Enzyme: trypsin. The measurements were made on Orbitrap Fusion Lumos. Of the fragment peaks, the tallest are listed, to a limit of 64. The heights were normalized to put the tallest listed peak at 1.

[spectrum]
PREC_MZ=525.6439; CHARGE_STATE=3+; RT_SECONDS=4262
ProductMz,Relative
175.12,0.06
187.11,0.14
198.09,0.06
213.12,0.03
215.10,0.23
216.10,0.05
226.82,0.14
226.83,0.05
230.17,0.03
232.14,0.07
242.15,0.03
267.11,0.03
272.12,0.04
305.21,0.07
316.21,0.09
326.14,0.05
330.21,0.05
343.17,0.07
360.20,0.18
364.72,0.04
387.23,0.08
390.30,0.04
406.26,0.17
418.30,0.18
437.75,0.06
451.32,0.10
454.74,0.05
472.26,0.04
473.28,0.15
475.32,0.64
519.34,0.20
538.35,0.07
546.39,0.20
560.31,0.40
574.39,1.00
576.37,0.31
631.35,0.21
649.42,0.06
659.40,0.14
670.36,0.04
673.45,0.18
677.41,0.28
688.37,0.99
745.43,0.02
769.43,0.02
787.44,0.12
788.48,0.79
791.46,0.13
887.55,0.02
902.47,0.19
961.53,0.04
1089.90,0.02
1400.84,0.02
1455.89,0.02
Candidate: [TMTpro]-LGVVDVGASLQGR
Assignment confidence: 0.99
Modifications: a TMTpro tag on the N-terminus | Theoretical neutral mass: 1573.9112 Da | Explained intensity: 73% | Bonds covered: 12 of 12 | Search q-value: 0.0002 | Order taken from the database: none
Fragment ions: b(3)+ (574.39) | y(7)+ (688.37) | b(5)+ (788.48) | b(2)+ (475.32) | y(5)+ (560.31) | internal VD (215.10) | y(6)+ (631.35) | a(3)+ (546.39) | y(9)+ (902.47) | y(3)+ (360.20) | b(4)+ (673.45) | b(1)+ (418.30) | y(4)+ (473.28) | internal VD-CO (187.11) | y(8)+ (787.44) | tag ion (305.21) | y(3)-NH3+ (343.17) | y(2)+ (232.14) | y(1)+ (175.12) | internal GAS-H2O (198.09) | internal GAS (216.10) | a(1)+ (390.30) | y(7)-H2O+ (670.36) | internal DVG (272.12) | internal LQ (242.15) | y(8)-H2O+ (769.43) | b(6)+ (887.55)